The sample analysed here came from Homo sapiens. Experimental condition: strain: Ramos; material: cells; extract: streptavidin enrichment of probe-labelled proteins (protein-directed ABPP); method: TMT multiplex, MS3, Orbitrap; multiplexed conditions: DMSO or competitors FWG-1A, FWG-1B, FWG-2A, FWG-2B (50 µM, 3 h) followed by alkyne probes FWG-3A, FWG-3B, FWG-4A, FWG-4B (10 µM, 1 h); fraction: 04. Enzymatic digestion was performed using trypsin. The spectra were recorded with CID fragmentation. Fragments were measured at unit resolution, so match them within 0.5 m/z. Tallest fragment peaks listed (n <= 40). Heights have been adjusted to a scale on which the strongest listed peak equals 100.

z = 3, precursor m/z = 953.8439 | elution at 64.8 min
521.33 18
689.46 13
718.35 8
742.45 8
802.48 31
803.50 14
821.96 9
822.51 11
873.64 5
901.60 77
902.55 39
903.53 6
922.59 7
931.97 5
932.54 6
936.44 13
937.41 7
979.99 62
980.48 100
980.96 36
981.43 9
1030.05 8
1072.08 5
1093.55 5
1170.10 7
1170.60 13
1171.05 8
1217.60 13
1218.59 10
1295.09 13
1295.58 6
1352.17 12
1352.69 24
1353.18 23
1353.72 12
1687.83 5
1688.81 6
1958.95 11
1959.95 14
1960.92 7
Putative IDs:
1. [TMTpro]-SEPALVPPK[TMTpro]DEEAAVSTEEPR	0.90
Modified residues: a TMTpro tag on the N-terminus and a TMTpro tag on K9
Calculated mass: 2858.5159 Da
Backbone bonds with an ion: 8 of 20
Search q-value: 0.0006
From protein: Protein prenyltransferase alpha subunit repeat-containing protein 1 (PTAR1, Q7Z6K3)
Location: 265-285
Organism: Homo sapiens
Fragment annotation:
- 718.35: y(6)
- 1217.60: y(11)
- 931.97: y(14)++ +PK[TMTpro]D
- 1958.95: y(15) +P
- 980.48: y(15)++
- 1170.60: y(19)++
- 521.33: b(2) +[TMTpro]-SE
- 689.46: b(4) +PA
- 802.48: b(5) +L
- 901.60: b(6) +V
- 821.96: b(10)++
- 1072.08: b(15)++
- 1295.09: b(19)++
- 922.59: y(14)-H2O++
- 873.64: a(6)
- 803.50: b(5) iso1
- 902.55: b(6) iso1
- 1218.59: y(11) iso1
- 1959.95: y(15) iso1